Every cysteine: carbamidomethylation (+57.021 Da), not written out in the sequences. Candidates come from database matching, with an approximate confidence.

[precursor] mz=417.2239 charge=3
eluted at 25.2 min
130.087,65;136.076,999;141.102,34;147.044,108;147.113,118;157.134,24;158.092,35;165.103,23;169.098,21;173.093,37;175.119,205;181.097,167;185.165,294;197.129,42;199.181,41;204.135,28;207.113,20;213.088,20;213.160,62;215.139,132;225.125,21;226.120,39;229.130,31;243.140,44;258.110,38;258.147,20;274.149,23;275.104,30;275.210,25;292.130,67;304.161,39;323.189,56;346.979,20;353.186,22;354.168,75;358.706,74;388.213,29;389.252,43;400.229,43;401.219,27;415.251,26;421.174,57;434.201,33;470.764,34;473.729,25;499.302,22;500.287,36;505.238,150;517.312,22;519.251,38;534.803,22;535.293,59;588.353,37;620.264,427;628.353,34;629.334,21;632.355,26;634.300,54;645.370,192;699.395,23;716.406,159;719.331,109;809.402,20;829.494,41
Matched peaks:
147.113 y1 +K
275.210 y2 +K
389.252 y3 +N
517.312 y4 +Q
588.353 y5 +A
645.370 y6 +G
323.189 y6++
716.406 y7 +A
358.706 y7++
829.494 y8 +L
415.251 y8++
292.130 b2 +YQ
421.174 b3 +E
130.087 y1-NH3
499.302 y4-H2O
500.287 y4-NH3
628.353 y6-NH3
470.764 y9-H2O++
534.803 y10-H2O++
535.293 y10-NH3++
275.104 b2-NH3
258.110 int. QE
136.076 immonium Y
Rank 1: YQELAGAQNKK, probability 99%
Mods: none; Formula: C54H88N16O18; Calculated monoisotopic mass: 1248.6463 Da; Precursor error: +2.9 ppm; Intensity explained: 46%; Measured neutral mass: 1248.650 Da; Order not fixed by the main ion series: Y1-Q2

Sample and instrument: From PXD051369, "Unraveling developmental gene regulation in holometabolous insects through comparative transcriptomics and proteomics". The origin of the sample is Bombyx mori. Conditions of this sample: material: whole animal; time: egg, freshly laid (white); stage: egg. Digestion was done with trypsin. Tandem mass spectra were obtained on Orbitrap Exploris 480 by means of HCD fragmentation.